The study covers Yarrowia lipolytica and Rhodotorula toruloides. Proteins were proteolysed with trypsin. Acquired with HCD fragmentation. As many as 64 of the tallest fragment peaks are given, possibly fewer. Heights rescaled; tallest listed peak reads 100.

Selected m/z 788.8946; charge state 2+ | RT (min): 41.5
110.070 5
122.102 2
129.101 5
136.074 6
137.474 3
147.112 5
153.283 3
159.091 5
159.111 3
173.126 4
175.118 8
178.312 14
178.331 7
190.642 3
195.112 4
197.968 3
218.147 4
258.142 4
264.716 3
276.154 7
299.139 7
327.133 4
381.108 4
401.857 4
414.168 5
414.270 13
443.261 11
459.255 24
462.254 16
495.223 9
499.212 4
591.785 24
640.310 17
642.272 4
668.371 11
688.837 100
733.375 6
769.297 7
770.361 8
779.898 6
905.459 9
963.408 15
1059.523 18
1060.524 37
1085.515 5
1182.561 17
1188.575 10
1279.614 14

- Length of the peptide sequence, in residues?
  Residue count: 16.

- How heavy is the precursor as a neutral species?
  1575.775 Da. Working: subtract the proton mass 1.00728 from the m/z, then multiply by 2.

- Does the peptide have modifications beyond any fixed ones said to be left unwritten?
  None.

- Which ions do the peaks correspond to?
  129.101 y1-H2O; 147.112 y1; 173.126 a2; 195.112 PP internal; 218.147 y2; 414.270 y4; 591.785 y12^2+; 640.310 y13^2+; 688.837 y14^2+; 1085.515 y11; 1182.561 y12; 1279.614 y13

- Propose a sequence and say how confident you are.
  1. SLPPPPSGDAEDPVAK, near certain